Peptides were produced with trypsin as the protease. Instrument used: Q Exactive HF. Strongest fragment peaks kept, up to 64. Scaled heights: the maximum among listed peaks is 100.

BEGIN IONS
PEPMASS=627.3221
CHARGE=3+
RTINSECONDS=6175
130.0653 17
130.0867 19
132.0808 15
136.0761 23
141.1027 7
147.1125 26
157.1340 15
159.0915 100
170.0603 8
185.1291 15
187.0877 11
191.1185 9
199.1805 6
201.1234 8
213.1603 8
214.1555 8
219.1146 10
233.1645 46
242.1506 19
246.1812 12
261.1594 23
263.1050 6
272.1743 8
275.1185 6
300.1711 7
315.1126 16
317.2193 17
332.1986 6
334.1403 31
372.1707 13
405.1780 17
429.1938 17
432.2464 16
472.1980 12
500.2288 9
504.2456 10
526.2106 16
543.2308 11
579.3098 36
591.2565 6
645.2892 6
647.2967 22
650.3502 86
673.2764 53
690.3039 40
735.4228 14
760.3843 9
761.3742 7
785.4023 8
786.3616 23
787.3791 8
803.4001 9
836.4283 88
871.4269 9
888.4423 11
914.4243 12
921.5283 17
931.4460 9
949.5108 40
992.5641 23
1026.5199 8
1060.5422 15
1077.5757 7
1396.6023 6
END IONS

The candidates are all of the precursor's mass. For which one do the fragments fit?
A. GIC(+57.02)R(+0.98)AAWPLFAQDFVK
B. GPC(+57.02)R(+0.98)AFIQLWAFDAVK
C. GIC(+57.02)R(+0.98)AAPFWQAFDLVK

B, that is, GPC(+57.02)R(+0.98)AFIQLWAFDAVK. Count the b and y ions that match: 3 for A, 14 for B and 2 for C.

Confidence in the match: high, 90%
Fragment assignments: y1 (147.1125) | y2 (246.1812) | y3 (317.2193) | y4 (432.2464) | y5 (579.3098) | y6 (650.3502) | y7 (836.4283) | y8 (949.5108) | y9 (1077.5757) | b3 (315.1126) | b4 (472.1980) | b5 (543.2308) | b6 (690.3039) | b8 (931.4460) | y1-NH3 (130.0867) | y9-NH3 (1060.5422) | b5-NH3 (526.2106) | b6-NH3 (673.2764) | b7-NH3 (786.3616) | b8-NH3 (914.4243) | b9-H2O (1026.5199) | internal-AF-CO (191.1185) | internal-IQ-CO (214.1555) | internal-AF (219.1146) | internal-FI-CO (233.1645) | internal-IQ (242.1506) | internal-FI (261.1594) | internal-FD (263.1050) | internal-LW-CO (272.1743) | internal-LW (300.1711) | internal-AFI (332.1986) | internal-AFD (334.1403) | internal-AFDA (405.1780) | imm W (159.0915)